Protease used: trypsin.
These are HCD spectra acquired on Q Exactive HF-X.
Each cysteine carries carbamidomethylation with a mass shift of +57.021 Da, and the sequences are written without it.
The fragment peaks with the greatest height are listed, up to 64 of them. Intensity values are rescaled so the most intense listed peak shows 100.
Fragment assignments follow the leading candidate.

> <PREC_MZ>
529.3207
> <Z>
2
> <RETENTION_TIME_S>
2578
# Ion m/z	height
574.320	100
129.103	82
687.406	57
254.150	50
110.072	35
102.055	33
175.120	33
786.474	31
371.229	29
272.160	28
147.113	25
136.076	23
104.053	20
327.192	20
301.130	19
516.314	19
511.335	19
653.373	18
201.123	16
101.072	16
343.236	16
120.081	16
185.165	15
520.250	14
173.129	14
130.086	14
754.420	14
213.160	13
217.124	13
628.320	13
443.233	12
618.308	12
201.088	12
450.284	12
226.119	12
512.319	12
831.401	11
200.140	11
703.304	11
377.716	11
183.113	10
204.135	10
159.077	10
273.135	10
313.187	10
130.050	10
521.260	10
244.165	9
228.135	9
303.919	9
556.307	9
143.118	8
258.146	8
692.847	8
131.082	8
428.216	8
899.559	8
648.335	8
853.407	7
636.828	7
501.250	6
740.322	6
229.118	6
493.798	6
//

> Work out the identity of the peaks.
mz,ion
129.103,y1-H2O
130.086,y1-NH3
131.082,a2
147.113,y1
159.077,b2
244.165,a3
254.150,b3-H2O
272.160,b3
313.187,int. PSK
343.236,a4
371.229,b4
428.216,int. PSKD
450.284,y8²⁺
493.798,y9²⁺
556.307,y5-H2O
574.320,y5
687.406,y6
786.474,y7
899.559,y8

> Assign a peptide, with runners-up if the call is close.
ASLVIPSKDK, 90%

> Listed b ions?
b2, b3 and b4.